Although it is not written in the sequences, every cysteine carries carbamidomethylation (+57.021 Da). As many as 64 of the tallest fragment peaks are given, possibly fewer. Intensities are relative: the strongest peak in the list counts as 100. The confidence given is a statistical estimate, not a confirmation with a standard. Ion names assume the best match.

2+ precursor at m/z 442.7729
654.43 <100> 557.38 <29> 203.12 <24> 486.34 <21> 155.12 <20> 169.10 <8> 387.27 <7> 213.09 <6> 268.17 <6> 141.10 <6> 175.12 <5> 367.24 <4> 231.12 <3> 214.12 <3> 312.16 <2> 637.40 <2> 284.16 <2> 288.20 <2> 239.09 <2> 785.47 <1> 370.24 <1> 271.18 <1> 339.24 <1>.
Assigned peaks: y1 +R = 175.12, y2 +I = 288.20, y3 +V = 387.27, y4 +V = 486.34, y5 +A = 557.38, y6 +P = 654.43, y7 +M = 785.47, b2 +VM = 231.12, y2-NH3 = 271.18, y3-NH3 = 370.24, y6-NH3 = 637.40, a2 = 203.12, int PA-CO = 141.10, int PA = 169.10, int PAV = 268.17, int PAVV = 367.24
Peptide: VMPAVVIR [secure, 99%]
Modified residues: none | Chemical formula: C40H73N11O9S | Calculated monoisotopic mass: 883.5313 Da | Precursor mass error: -0.1 ppm | Species: Spodoptera frugiperda

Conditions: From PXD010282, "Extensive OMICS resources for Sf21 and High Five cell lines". Species in the dataset: Spodoptera frugiperda and Trichoplusia ni. Sample details: strain: High Five; material: cells; extract: tryptic peptides, high pH reversed-phase prefractionated; method: MaxQuant Andromeda peak list, HCD FTMS. Peptides were produced with trypsin as the protease. Fragments with a clear isotope pattern were recalculated as singly charged ions.